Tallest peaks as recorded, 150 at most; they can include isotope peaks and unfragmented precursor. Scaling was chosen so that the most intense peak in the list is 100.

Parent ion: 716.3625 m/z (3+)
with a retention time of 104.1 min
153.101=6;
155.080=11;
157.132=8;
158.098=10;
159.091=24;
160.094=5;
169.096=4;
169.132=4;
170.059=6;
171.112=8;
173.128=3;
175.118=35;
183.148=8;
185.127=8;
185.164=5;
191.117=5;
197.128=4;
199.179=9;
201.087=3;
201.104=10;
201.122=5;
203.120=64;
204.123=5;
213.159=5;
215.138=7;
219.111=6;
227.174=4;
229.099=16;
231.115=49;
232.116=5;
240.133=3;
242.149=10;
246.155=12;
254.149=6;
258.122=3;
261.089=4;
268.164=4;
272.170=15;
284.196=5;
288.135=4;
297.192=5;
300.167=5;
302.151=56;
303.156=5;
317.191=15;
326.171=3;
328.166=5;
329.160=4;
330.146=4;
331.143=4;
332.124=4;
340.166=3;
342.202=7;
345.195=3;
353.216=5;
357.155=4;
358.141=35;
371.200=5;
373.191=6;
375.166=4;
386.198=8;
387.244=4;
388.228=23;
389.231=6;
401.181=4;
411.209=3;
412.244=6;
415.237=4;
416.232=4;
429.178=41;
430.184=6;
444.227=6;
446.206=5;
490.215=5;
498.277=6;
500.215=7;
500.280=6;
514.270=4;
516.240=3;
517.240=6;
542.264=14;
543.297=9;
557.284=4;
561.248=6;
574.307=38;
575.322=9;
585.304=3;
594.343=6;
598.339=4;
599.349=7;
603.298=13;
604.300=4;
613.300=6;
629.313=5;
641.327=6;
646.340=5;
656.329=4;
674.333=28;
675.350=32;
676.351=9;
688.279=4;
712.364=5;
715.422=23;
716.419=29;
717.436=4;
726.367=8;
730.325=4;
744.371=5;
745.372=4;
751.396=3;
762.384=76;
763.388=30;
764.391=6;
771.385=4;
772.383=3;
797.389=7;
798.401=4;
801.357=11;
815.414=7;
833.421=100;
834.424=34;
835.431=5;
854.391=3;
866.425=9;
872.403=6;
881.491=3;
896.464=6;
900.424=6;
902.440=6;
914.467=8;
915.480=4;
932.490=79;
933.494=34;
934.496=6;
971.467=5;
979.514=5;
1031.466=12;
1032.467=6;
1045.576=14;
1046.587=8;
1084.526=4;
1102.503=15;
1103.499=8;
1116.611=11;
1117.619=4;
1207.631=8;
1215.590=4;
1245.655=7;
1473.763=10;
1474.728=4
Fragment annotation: 157.132 internal AL-CO, 159.091 Imm-W, 160.094 Imm-W isotope, 169.096 internal AP, 171.112 internal VA, 175.118 y1, 185.127 internal AL, 185.164 internal IV-CO, 201.087 internal EA, 201.104 internal PM-CO, 203.120 a2, 204.123 a2 isotope, 213.159 internal IV, 229.099 internal PM, 231.115 b2, 232.116 b2 isotope, 242.149 internal ALG, 246.155 y2, 258.122 internal WA, 261.089 internal ME, 284.196 internal VAL, 288.135 internal TW, 300.167 y3-NH3, 302.151 b3, 303.156 b3 isotope, 317.191 y3, 329.160 internal WAA, 332.124 internal MEA, 357.155 internal GMAP, 358.141 internal PME, 371.200 y4-NH3, 373.191 internal ALGM, 375.166 internal STW, 387.244 a4, 388.228 y4, 389.231 y4 isotope, 415.237 b4, 429.178 internal APME, 430.184 internal APME isotope, 542.264 internal PMEAI, 557.284 y5-NH3, 574.307 y5, 603.298 b6, 604.300 b6 isotope, 641.327 internal PMEAIV, 646.340 a7, 674.333 b7, 675.350 y6, 676.351 y6 isotope, 744.371 y7-H2O, 745.372 y7-H2O isotope, 762.384 y7, 763.388 y7 isotope, 764.391 y7 2nd isotope, 771.385 b8, 772.383 b8 isotope, 815.414 y8-H2O, 833.421 y8, 834.424 y8 isotope, 835.431 y8 2nd isotope, 932.490 y9, 933.494 y9 isotope, 934.496 y9 2nd isotope, 1031.466 b10, 1032.467 b10 isotope, 1045.576 y10, 1046.587 y10 isotope, 1102.503 b11, 1103.499 b11 isotope, 1116.611 y11, 1117.619 y11 isotope, 1215.590 b12, 1245.655 y12
Peptide call: MVALGMAPMEAIVASTWAAAR 99%
Monoisotopic mass: 2146.0737 Da; Cleavages seen: 18 of 20; From protein: Putative Imidazolonepropionase (NITMOv2_1037, A0A0K2G946); Stretches of unproven order: M1-V2, G5-M6

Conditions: Sample species: Nitrospira moscoviensis. Experimental condition: run type: fraction series; strain: M-1; genome: NZ_CP011801.1; material: cells; medium: NOB mineral salts medium with nitrite; setting: membrane bioreactor, steady state; extract: soluble protein fraction, high pH reversed-phase fractionated; fraction: high pH fraction 8. The proteins had been digested by trypsin. These spectra were measured on Q Exactive.